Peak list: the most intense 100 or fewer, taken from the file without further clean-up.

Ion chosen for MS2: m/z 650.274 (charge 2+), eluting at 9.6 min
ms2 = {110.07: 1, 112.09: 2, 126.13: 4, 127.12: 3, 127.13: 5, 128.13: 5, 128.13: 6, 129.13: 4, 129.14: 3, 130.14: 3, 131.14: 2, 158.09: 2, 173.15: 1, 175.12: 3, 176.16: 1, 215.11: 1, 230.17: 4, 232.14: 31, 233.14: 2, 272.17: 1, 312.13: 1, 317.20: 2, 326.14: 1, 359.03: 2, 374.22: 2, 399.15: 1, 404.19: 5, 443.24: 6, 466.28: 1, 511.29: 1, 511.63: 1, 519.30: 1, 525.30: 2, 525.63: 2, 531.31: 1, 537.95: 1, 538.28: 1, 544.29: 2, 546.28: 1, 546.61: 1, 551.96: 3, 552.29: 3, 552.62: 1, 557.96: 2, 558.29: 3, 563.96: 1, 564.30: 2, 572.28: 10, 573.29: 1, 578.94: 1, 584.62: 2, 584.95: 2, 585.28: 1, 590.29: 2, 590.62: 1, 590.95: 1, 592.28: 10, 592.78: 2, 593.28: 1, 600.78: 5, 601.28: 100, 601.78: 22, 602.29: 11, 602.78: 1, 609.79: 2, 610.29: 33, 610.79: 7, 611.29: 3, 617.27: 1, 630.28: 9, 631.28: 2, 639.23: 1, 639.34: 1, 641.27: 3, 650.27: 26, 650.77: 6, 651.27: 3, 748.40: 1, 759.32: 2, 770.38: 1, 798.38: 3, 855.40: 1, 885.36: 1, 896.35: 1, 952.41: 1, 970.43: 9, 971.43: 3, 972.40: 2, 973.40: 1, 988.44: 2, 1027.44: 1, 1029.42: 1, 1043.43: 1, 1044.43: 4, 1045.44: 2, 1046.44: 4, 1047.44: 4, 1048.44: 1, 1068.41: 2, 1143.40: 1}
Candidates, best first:
- [TMT6plex]-SGS[Phospho]EPEGDGR (confident)
Modifications: a TMT 6/10/11-plex tag on the N-terminus and phosphorylation on S3
Molecular formula: C45[13C]4H80N14[15N]O24P
Monoisotopic mass: 1298.5343 Da
Backbone bonds with an ion: 7 of 9
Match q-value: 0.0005
Protein match: Biorientation of chromosomes in cell division protein 1-like 1 isoform X1 (bod1l1, A0A8M3B8C2)
Species: Danio rerio
Neutral mass: 1298.533 Da
Labelled peaks:
- 175.12: y1
- 232.14: y2
- 404.19: y4
- 630.28: y6
- 759.32: y7
- 317.20: b1
- 374.22: b2
- 896.35: b6
- 1068.41: b8
- 158.09: y1-NH3
- 215.11: y2-NH3
- 885.36: y9-H3PO4
- 443.24: b3-H3PO4
- 572.28: b4-H3PO4
- 798.38: b6-H3PO4
- 855.40: b7-H3PO4
- 970.43: b8-H3PO4
- 1027.44: b9-H3PO4
- 601.28: prec-H3PO4^2
- 641.27: prec-H2O^2
- 650.27: prec^2
- 399.15: int PEGD
- 112.09: immonium R-NH3
- 230.17: tag ion
- 126.13: reporter
- 127.12: reporter
- 127.13: reporter
- 128.13: reporter
- 128.13: reporter
- 129.13: reporter
- 129.14: reporter
- 130.14: reporter
- 131.14: reporter
- 233.14: y2 13C
- 573.29: b4-H3PO4 13C
- 601.78: prec-H3PO4^2 13C
- 602.29: prec-H3PO4^2 13C2
- 602.78: prec-H3PO4^2 13C3
- 631.28: y6 13C
- 650.77: prec^2 13C
- 651.27: prec^2 13C2
- 971.43: b8-H3PO4 13C

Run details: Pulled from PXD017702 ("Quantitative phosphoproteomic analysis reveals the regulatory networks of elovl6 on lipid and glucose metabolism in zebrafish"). Organism(s): Danio rerio. Recorded for this sample: material: liver; extract: IMAC phosphopeptide enrichment; tmt mix: wild type and elovl6 knockout livers. The protease used was trypsin. Run on Q Exactive Plus, fragmented with HCD.